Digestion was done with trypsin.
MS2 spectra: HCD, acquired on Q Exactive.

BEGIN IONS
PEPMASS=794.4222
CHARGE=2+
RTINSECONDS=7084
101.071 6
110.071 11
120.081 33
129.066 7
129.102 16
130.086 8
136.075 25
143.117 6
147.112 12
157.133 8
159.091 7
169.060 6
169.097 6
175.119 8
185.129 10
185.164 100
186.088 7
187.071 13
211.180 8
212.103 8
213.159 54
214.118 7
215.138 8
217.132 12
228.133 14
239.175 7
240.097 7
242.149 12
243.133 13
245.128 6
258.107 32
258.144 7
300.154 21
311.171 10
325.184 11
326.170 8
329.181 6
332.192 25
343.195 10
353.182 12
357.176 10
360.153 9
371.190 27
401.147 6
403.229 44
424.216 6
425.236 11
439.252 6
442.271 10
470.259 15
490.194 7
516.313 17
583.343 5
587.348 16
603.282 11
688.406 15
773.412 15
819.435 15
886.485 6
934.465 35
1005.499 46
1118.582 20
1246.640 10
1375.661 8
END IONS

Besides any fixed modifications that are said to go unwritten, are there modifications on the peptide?
No modifications to list.

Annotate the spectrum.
[(101.071, "immonium Q"), (129.066, "internal GA"), (129.102, "y1-H2O"), (130.086, "y1-NH3"), (147.112, "y1"), (157.133, "internal AL-CO"), (169.060, "internal EG-H2O"), (185.129, "internal AL"), (185.164, "a2"), (186.088, "internal GQ"), (187.071, "internal EG"), (213.159, "b2"), (215.138, "internal LE-CO"), (240.097, "internal EGA-H2O"), (242.149, "internal GAL"), (243.133, "internal LE"), (258.107, "internal EGA"), (258.144, "y2-NH3"), (300.154, "internal LEG"), (332.192, "y3"), (371.190, "internal LEGA"), (403.229, "y4"), (470.259, "b5"), (516.313, "y5"), (583.343, "b6"), (587.348, "y6"), (819.435, "y8"), (934.465, "y9"), (1005.499, "y10"), (1118.582, "y11"), (1246.640, "y13")]

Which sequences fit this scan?
VLEGALADMTAIAGQK
Conf.: 99%
Alternative assignments: none

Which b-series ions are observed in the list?
b2, b5 and b6.

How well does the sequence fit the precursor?
With a calculated m/z of 794.4242, the error comes to -2.5 ppm.

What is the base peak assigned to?
The peak at m/z 185.164 comes from a2, that is, the first 2 residues (VL), charge 1+, minus CO.

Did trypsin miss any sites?
It has none.